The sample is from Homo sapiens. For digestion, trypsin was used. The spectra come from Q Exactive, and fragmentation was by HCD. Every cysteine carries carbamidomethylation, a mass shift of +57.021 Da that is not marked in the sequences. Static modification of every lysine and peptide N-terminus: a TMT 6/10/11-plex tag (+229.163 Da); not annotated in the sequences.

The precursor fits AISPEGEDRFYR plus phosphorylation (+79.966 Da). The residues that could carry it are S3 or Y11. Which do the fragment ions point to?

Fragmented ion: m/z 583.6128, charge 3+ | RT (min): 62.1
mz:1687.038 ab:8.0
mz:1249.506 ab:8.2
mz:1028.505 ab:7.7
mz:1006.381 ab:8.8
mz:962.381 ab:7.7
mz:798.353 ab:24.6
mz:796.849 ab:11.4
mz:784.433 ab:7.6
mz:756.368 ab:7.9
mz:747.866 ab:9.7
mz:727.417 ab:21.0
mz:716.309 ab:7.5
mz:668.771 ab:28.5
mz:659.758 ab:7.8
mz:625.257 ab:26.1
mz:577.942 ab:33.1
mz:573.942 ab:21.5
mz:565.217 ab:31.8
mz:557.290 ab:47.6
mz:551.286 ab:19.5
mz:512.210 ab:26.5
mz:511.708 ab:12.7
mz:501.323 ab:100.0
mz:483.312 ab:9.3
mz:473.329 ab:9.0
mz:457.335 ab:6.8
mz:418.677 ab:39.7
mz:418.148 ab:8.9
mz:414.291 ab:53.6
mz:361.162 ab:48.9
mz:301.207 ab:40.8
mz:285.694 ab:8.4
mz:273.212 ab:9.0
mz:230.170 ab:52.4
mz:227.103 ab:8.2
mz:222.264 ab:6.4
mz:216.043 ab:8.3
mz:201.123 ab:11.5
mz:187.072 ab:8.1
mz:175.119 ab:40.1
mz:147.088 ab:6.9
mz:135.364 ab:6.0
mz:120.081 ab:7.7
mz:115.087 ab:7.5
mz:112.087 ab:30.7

Ion(s) y4++ at 361.162, y5++ at 418.677 and b3 at 501.323: match for Y11, no match for S3. Site: Y11. Peptide: AISPEGEDRFY(ph)R.

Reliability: 0.99
Fragment annotation: 175.119 (y1), 418.148 (y2), 565.217 (y3), 361.162 (y4++), 418.677 (y5++), 511.708 (y7++), 301.207 (b1), 414.291 (b2), 501.323 (b3), 727.417 (b5), 784.433 (b6), 1028.505 (b8), 659.758 (y10-NH3++), 483.312 (b3-H2O), 273.212 (a1), 473.329 (a3), 187.072 (internal EG), 201.123 (internal IS), 227.103 (internal PE), 112.087 (imm(R-NH3)), 120.081 (imm(F)), 216.043 (imm(Y(ph))), 230.170 (cleaved tag)